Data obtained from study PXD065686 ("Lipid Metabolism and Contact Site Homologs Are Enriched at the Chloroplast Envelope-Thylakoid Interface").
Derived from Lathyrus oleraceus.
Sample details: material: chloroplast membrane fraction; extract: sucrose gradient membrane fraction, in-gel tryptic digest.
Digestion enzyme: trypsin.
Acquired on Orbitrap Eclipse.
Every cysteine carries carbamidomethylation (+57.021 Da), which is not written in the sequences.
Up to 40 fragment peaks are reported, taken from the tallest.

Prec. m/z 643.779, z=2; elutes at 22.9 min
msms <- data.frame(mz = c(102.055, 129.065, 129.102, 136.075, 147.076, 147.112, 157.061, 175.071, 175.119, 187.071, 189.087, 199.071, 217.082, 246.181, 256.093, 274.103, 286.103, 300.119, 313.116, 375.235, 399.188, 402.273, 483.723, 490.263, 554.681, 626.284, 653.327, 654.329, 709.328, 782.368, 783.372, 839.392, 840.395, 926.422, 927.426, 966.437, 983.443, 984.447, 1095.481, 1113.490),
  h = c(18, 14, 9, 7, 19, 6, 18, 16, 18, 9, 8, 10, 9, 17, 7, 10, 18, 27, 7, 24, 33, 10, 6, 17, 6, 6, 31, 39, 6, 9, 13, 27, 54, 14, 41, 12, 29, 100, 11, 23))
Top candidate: SSEGSGEYDSLR
Certainty: 0.99
Competing matches: none found
Modifications: none
Protein match: Uncharacterized protein (KIW84_041392, A0A9D5AP81)
Observed mass: 1285.543 Da
Labelled peaks: 102.055 -> E immonium; 136.075 -> Y immonium; 147.076 -> a(2); 157.061 -> b(2)-H2O; 175.071 -> b(2); 175.119 -> y(1); 256.093 -> int. SEG-H2O; 274.103 -> int. SEG; 286.103 -> b(3)-H2O; 375.235 -> y(3); 490.263 -> y(4); 653.327 -> y(5); 782.368 -> y(6); 839.392 -> y(7); 926.422 -> y(8); 983.443 -> y(9)